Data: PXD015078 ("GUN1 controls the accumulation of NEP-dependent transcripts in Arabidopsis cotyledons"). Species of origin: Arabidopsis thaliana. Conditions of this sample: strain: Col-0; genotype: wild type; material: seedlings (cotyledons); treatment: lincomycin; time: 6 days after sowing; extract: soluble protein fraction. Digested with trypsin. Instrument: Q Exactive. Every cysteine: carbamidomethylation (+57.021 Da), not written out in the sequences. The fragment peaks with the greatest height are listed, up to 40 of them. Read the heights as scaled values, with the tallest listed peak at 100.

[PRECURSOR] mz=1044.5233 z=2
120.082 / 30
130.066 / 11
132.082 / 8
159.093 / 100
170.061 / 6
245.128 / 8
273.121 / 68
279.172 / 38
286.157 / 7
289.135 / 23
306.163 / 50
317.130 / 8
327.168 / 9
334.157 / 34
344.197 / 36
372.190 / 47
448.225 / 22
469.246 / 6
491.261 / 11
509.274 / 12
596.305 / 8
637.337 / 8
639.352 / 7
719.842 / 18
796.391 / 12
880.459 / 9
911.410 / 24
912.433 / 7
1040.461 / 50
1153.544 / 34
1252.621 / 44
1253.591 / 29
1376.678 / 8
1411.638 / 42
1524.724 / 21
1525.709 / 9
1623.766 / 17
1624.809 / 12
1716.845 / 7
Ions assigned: 120.082 immonium F; 159.093 immonium W; 245.128 a3; 273.121 b3; 279.172 y2; 286.157 internal-VW; 306.163 internal-WF-CO; 334.157 internal-WF; 344.197 a4; 372.190 b4; 469.246 b5; 509.274 internal-PPAGSV; 637.337 b7; 880.459 b10; 1376.678 y12-H2O; 1411.638 b15; 1524.724 b16; 1716.845 y16
Candidate sequences:
1. TGNVPPAGSVSAEDELVWFL (strong, 90%)
Mods: none
Formula: C95H142N22O31
Cleavages seen: 8 of 19
Measured neutral mass: 2087.032 Da
Order not fixed by the main ion series: T1-N3, P6-A7, G8-V10, S11-E15, V17-W18, F19-L20